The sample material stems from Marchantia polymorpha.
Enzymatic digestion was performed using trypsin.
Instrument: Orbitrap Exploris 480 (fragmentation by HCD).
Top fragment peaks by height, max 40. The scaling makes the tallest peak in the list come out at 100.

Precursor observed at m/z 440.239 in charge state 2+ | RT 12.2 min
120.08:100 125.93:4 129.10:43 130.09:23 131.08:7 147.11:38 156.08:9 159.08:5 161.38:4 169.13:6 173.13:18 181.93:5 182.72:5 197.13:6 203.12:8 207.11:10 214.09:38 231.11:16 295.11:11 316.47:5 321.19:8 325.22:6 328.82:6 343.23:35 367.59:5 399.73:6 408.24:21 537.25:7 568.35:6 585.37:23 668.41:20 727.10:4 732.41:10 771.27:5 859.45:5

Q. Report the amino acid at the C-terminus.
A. K = lysine.

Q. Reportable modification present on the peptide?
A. Yes, the following: oxidation on M2.

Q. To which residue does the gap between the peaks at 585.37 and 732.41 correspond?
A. gap=147.04; residue=methionine (M) with oxidation; residue mass=147.04

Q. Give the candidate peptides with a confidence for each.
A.
#1 FM(+15.99)NKPVK - fairly high

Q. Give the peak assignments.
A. imm F 120.08 | y1-H2O 129.10 | y1 147.11 | y3 343.23 | y5 585.37 | y1-NH3 130.09 | prec-CH4SO 2+ 408.24 | y6-CH4SO 668.41 | b2-CH4SO 231.11 | b2 295.11 | y6 732.41 | b4 537.25 | y3-H2O 325.22 | internal-PV-CO 169.13 | y5-NH3 568.35 | internal-PV 197.13

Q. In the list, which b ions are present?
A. b2 and b4.

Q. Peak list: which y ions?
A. y1, y3, y5 and y6.

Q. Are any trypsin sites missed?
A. None present.